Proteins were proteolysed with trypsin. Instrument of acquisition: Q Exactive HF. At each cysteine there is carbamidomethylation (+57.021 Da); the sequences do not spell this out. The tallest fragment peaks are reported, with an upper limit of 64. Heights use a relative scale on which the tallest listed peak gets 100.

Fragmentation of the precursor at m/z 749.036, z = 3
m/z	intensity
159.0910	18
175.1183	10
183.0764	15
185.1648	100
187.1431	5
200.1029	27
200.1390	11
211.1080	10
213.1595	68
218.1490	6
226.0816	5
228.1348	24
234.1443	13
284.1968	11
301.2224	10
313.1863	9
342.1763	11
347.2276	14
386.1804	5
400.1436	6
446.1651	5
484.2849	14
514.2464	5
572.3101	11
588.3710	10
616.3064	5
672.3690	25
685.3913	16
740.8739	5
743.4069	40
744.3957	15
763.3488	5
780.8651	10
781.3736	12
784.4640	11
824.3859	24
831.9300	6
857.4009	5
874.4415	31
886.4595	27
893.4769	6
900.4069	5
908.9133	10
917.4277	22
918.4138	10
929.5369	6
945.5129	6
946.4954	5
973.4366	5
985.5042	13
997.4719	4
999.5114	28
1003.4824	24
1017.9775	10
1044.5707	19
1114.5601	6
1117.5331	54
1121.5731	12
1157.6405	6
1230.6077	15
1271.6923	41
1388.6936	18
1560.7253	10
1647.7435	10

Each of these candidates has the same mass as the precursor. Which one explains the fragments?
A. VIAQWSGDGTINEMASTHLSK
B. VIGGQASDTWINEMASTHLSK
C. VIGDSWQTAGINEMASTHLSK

Candidate A. Matching the b and y ions to the spectrum gives 18 for A, 10 for B and 10 for C.

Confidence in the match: near certain
What each peak is: 185.1648 is a2; 213.1595 is b2; 1117.5331 is y10; 743.4069 is y7; 874.4415 is y8; 200.1029 is int(AQ); 672.3690 is y6; 228.1348 is int(IN); 1003.4824 is y9; 824.3859 is y16²⁺; 917.4277 is y17²⁺; 1388.6936 is y13; 159.0910 is immonium W; 1230.6077 is y11; 347.2276 is y3; 484.2849 is y4; 234.1443 is y2; 781.3736 is y15²⁺+i; 200.1390 is int(IN-CO); 284.1968 is b3; 780.8651 is y15²⁺; 1560.7253 is y15; 908.9133 is y17-NH3²⁺; 1647.7435 is y16; 313.1863 is int(IAQ); 386.1804 is int(AQW); 857.4009 is b8; 446.1651 is int(WSGD); 997.4719 is b10-H2O